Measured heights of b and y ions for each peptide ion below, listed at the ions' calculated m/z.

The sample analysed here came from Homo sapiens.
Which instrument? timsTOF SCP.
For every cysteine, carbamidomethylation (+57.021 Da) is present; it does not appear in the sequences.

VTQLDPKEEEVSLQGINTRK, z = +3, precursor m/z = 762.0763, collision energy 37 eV
329.182 73 b3
344.709 89 y6^2+
408.738 98 y7^2+
442.266 62 b4
508.796 99 y9^2+
518.305 69 y4
557.293 46 b5
631.389 66 y5
678.338 66 b12^2+
687.373 69 y12^2+
688.410 68 y6
816.469 52 y7
827.420 72 b15^2+
864.468 100 y15^2+
978.523 82 y17^2+
1016.585 32 y9
1093.077 7 y19^2+
1268.637 35 b11

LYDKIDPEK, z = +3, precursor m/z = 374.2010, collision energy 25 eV
276.155 23 y2
277.155 26 b2
365.211 43 y6^2+
373.208 100 y3
488.235 37 y4
504.256 39 y8^2+
520.277 16 b4
601.319 15 y5
729.414 13 y6
844.441 29 y7
845.440 13 b7

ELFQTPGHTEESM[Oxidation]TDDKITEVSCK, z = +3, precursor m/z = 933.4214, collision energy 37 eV
307.143 47 y2
390.202 72 b3
394.175 50 y3
518.261 52 b4
619.309 36 b5
622.286 7 y5
723.334 100 y6
836.418 73 y7
944.911 67 y16^2+
1013.441 65 y17^2+